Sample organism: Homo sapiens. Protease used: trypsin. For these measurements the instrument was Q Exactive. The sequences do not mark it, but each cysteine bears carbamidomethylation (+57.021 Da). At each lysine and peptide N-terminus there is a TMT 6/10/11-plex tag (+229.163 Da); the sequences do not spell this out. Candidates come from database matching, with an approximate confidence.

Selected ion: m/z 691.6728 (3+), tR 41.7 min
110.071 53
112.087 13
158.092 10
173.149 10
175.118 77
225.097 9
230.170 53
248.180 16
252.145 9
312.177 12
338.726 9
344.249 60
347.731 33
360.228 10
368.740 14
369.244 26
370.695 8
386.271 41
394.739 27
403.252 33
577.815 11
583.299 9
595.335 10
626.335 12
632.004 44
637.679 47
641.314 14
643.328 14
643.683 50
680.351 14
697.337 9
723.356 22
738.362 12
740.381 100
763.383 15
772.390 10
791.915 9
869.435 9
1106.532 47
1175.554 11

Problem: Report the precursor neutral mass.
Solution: Evaluating 3 × (m/z − 1.00728) gives 2071.997 Da.

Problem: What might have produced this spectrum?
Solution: RPPRS[Phospho]PGM[Oxidation]EPPFSHR
Conf.: near certain

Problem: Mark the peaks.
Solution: 110.071 imm(H), 112.087 imm(R-NH3), 158.092 y1-NH3, 175.118 y1, 225.097 int. SH, 230.170 intact tag, 312.177 y2, 360.228 b4-NH3++, 368.740 b4++, 370.695 y6++, 386.271 b1, 403.252 b5-H3PO4++, 643.328 y5, 723.356 y6-NH3, 740.381 y6, 1106.532 y10-CH4SO

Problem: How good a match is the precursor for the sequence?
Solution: Error -0.6 ppm vs. calculated m/z 691.6732.

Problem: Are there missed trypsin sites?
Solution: 1 missed, following R4.